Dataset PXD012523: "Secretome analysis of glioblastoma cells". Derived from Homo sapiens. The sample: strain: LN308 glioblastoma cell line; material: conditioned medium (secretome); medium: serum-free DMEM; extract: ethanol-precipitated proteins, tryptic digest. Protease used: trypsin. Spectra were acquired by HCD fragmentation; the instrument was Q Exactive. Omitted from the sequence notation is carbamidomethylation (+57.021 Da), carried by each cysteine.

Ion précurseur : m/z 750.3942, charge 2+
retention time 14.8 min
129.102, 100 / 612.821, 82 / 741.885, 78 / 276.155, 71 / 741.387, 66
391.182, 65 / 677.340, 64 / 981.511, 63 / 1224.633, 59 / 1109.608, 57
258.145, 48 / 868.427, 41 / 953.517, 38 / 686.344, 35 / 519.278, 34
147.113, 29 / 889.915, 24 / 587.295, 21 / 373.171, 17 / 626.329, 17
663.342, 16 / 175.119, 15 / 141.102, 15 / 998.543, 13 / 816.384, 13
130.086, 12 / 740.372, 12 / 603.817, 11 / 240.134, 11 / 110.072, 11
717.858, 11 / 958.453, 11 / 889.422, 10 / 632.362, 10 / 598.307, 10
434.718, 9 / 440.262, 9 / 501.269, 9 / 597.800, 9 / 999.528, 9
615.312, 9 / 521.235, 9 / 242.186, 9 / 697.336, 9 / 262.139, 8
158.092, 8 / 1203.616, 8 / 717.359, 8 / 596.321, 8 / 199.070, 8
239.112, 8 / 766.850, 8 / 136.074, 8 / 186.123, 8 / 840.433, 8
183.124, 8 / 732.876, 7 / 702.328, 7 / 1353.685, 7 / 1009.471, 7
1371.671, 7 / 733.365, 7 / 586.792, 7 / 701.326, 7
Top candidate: (+26)-RGSIGENQIKDEK
Confidence: tentative, 55%
Observed mass: 1498.774 Da
What each peak is:
147.113,y1
276.155,y2
391.182,y3
519.278,y4
632.362,y5
183.124,b1
440.262,b4
626.329,b6
740.372,b7
868.427,b8
434.718,b8^2
981.511,b9
1109.608,b10
1224.633,b11
612.821,b11^2
1353.685,b12
677.340,b12^2
129.102,y1-H2O
130.086,y1-NH3
258.145,y2-H2O
373.171,y3-H2O
501.269,y4-H2O
603.817,b11-H2O^2
840.433,a8
953.517,a9
741.387,p-H2O^2
741.885,p-NH3^2
242.186,IK internal